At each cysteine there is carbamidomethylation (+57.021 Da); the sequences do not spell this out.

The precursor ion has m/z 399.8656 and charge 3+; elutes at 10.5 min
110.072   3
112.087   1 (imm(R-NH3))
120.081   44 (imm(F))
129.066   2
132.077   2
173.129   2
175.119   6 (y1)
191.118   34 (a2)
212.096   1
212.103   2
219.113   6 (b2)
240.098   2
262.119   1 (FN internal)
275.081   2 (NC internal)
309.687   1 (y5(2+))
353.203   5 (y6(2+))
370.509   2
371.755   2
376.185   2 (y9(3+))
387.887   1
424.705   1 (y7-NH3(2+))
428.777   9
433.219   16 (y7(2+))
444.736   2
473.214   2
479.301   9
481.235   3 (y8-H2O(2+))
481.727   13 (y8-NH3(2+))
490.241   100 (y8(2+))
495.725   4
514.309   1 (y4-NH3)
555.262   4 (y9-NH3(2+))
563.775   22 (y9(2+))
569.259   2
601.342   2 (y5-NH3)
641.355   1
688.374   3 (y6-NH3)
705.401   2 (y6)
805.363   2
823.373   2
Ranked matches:
- AFNCSSSLRR [0.99]
Matched intensity: 84% | From protein: Zinc finger protein 555 (ZNF555, Q8NEP9) | Species: Homo sapiens | Neutral mass: 1196.575 Da | Stretches of unproven order: S6-R9

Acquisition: Derived from Homo sapiens. The sample: strain: U2OS; material: cells; method: Q Exactive HF; fraction: F6. The digest was prepared with trypsin. Precursor fragmentation: HCD.